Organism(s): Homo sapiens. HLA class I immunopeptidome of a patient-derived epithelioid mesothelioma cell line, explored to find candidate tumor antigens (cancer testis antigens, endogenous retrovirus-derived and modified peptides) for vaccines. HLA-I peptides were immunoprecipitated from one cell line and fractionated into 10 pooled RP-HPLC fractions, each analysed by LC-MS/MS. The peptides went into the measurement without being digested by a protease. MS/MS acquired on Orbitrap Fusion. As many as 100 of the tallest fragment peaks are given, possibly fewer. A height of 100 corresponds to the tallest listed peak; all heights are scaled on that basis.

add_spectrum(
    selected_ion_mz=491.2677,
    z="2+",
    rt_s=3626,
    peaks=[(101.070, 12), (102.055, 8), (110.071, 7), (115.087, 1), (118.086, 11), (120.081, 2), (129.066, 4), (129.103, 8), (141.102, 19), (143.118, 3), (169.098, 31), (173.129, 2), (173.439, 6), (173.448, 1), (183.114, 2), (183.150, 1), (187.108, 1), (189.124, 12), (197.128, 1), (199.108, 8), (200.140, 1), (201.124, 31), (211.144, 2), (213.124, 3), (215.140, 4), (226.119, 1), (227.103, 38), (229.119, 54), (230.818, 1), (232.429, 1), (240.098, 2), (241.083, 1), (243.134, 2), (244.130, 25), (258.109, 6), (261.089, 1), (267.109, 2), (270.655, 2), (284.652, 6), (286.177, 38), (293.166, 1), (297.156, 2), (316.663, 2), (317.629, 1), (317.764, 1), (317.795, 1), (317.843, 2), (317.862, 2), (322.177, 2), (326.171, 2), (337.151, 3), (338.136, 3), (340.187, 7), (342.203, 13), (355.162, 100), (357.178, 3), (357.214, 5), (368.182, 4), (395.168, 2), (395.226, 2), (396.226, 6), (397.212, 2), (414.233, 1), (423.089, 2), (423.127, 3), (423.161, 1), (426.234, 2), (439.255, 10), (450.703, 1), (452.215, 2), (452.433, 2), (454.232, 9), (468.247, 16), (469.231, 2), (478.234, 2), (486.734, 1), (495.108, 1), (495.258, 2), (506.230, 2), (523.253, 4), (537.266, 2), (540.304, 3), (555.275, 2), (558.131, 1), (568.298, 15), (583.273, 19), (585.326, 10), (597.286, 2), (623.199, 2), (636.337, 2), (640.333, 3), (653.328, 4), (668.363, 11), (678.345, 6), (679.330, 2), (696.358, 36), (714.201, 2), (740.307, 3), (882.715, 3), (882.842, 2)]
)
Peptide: VELPEQPAV [0.99]
Modified residues: none; Elemental formula: C44H72N10O15; Theoretical neutral mass: 980.5179 Da; Precursor mass error: +3.0 ppm; Share of listed intensity explained: 57%; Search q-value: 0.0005; From protein: Protein SON (SON, P18583); Protein's organism: Homo sapiens; Stretches of unproven order: V1-E2
Peaks accounted for: 101.070 -> imm. Q | 102.055 -> imm. E | 118.086 -> y1 | 189.124 -> y2 | 201.124 -> a2 | 229.119 -> b2 | 286.177 -> y3 | 297.156 -> int. QPA | 322.177 -> int. ELP-H2O | 337.151 -> int. PEQ-H2O | 340.187 -> int. ELP | 342.203 -> b3 | 355.162 -> int. PEQ | 396.226 -> y4-H2O | 397.212 -> y4-NH3 | 414.233 -> y4 | 439.255 -> b4 | 452.215 -> int. PEQP | 468.247 -> int. LPEQ | 469.231 -> int. ELPE | 523.253 -> int. PEQPA | 540.304 -> a5 | 568.298 -> b5 | 640.333 -> y6 | 668.363 -> a6 | 678.345 -> b6-H2O | 679.330 -> b6-NH3 | 696.358 -> b6